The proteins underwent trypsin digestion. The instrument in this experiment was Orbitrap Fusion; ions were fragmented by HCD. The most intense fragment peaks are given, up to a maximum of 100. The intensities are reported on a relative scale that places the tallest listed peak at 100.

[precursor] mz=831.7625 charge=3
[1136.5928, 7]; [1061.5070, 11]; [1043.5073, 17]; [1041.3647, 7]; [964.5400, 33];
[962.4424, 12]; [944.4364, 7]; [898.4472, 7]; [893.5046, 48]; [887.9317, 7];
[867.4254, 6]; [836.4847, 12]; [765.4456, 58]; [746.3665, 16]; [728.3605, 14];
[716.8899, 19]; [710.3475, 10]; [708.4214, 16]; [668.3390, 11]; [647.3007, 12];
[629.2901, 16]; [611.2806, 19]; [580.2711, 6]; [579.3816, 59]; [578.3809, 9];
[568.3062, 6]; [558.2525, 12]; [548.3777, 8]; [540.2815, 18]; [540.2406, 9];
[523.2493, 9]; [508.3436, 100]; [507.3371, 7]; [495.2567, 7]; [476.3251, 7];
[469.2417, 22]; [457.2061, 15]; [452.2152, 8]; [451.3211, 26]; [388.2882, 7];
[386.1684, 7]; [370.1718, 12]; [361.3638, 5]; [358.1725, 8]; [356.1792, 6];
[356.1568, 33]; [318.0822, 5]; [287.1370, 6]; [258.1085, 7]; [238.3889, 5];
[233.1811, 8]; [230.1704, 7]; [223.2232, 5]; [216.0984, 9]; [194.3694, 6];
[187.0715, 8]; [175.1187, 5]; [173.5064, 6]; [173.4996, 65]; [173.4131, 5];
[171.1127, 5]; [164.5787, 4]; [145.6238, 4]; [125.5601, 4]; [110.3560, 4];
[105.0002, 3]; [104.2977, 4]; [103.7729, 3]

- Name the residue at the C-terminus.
  K, that is, lysine.

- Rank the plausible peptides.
  1) SGASTATAVTDVPSGNLAGAGEAGK[+304.2071] (0.99)

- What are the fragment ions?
  y1 +K[+304.2071]: 451.3211
y2 +G: 508.3436
y3 +A: 579.3816
y4 +E: 708.4214
y5 +G: 765.4456
y6 +A: 836.4847
y7 +G: 893.5046
y8 +A: 964.5400
y13²⁺: 716.8899
b3 +SGA: 216.0984
b8: 647.3007
b9 +V: 746.3665
b11 +TD: 962.4424
b12 +V: 1061.5070
b5-H2O: 386.1684
b6-H2O: 457.2061
b7-H2O: 558.2525
b8-H2O: 629.2901
b9-H2O: 728.3605
b11-H2O: 944.4364
b12-H2O: 1043.5073
internal-AV: 171.1127
internal-GE: 187.0715
internal-AGE: 258.1085
internal-PSGN: 356.1568
internal-PSGNL: 469.2417
internal-PSGNLA: 540.2815

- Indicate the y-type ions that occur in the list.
  y1, y2, y3, y4, y5, y6, y7, y8 and y13.

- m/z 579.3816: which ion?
  The peak at m/z 579.3816 is assigned to y3, which represents the last 3 residues (AGK), charge 1+.

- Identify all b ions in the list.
  b3, b8, b9, b11 and b12.

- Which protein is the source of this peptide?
  Coronin-1B (Coro1b, Q9WUM3), residues 423 to 447.